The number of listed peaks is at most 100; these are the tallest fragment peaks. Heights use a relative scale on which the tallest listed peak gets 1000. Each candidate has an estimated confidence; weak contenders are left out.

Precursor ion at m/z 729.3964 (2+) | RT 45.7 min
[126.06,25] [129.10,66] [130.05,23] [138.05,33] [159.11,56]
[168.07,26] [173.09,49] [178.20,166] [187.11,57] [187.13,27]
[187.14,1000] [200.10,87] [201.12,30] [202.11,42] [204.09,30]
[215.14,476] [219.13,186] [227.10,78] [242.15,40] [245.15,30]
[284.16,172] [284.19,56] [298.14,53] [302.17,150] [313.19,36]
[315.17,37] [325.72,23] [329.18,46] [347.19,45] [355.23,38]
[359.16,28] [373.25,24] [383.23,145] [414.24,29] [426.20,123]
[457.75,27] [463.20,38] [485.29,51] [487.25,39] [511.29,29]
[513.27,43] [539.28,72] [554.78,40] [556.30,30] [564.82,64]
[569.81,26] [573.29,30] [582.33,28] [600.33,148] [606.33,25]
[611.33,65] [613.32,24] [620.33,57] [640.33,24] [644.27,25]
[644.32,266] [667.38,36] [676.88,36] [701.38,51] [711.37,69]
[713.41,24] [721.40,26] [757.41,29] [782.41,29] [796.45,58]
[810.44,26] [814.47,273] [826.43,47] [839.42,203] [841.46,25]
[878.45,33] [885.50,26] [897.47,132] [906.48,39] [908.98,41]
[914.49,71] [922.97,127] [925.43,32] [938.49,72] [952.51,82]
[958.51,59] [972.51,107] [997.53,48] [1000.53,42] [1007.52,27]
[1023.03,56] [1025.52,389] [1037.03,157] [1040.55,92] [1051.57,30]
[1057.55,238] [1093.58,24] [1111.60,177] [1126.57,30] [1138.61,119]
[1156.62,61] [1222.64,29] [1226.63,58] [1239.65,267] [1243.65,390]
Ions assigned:
219.13,y2
347.19,y3
644.32,y6
757.41,y7
885.50,y8
1000.53,y9
1057.55,y10
1156.62,y11
1243.65,y12
215.14,b2
302.17,b3
573.29,b6
701.38,b7
814.47,b8
1040.55,b10
1111.60,b11
556.30,b11²⁺
1239.65,b12
620.33,b12²⁺
676.88,b13²⁺
201.12,y2-H2O
329.18,y3-H2O
1138.61,y11-H2O
569.81,y11-H2O²⁺
1226.63,y12-NH3
613.32,y12-H2O²⁺
284.16,b3-H2O
383.23,b4-H2O
796.45,b8-H2O
1093.58,b11-H2O
1222.64,b12-NH3
611.33,b12-H2O²⁺
187.14,a2
159.11,internal SV-CO
187.11,internal SV
200.10,internal AQ
227.10,internal PE
242.15,internal QL
298.14,internal PEA
313.19,internal AQL
359.16,internal SVGD
414.24,internal GDKL
426.20,internal PEAQ
539.28,internal PEAQL
Proposed peptide: TISVGDKLPEAQLS (0.99)
PTMs: none | Elemental formula: C63H108N16O23 | Explained intensity: 62% | Backbone bonds with an ion: 11 of 13 | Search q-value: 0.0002

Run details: Sample species: Physcomitrium patens. Digestion enzyme: none used. The peptide ions were fragmented by HCD; the mass spectrometer was Q Exactive HF.